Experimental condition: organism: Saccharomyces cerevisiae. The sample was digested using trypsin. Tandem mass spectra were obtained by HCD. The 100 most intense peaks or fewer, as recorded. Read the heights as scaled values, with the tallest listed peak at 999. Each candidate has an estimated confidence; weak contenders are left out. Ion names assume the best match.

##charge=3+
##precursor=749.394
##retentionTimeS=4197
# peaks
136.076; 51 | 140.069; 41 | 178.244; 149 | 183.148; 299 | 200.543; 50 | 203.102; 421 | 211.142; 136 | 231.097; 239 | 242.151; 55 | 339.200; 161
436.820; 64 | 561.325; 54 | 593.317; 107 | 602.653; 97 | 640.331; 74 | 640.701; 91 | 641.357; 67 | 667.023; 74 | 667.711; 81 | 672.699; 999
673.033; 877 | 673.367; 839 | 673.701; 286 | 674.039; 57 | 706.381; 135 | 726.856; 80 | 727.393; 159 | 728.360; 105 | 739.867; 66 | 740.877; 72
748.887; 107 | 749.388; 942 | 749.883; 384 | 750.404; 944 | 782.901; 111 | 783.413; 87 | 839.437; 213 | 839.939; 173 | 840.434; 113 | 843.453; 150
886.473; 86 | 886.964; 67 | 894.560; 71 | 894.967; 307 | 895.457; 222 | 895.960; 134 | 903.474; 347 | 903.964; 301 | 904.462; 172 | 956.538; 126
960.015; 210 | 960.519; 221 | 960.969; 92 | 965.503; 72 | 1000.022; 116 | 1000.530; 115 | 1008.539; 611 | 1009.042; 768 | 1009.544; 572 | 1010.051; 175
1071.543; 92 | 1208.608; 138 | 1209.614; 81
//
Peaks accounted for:
y17(3+) 672.699
precursor(3+) 749.388
y17(3+)+i 673.033
y17(3+)+2i 673.367
y17(2+)+i 1009.042
y17(2+) 1008.539
y17(2+)+2i 1009.544
a2 203.102
y15(2+) 903.474
y15-NH3(2+) 894.967
internal PI-CO 183.148
y17(3+)+3i 673.701
b2 231.097
y16(2+)+i 960.519
y14(2+) 839.437
y16(2+) 960.015
y17(2+)+3i 1010.051
y14(2+)+i 839.939
internal PIQ 339.200
y7 843.453
y10 1208.608
internal PI 211.142
y6 706.381
y8 956.538
y17-NH3(2+) 1000.022
y17-NH3(2+)+i 1000.530
y14(2+)+2i 840.434
y13(2+) 782.901
y9 1071.543
y10+i 1209.614
internal IQ 242.151
imm. Y 136.076
ID: TEPIQLNNKHDLHLRPGTY
Assignment confidence: 99%
Alternatives: -
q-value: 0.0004; Cleavage: one end was not made by the enzyme; Residues whose order the peaks leave open: T1-E2, N7-K9, L14-Y19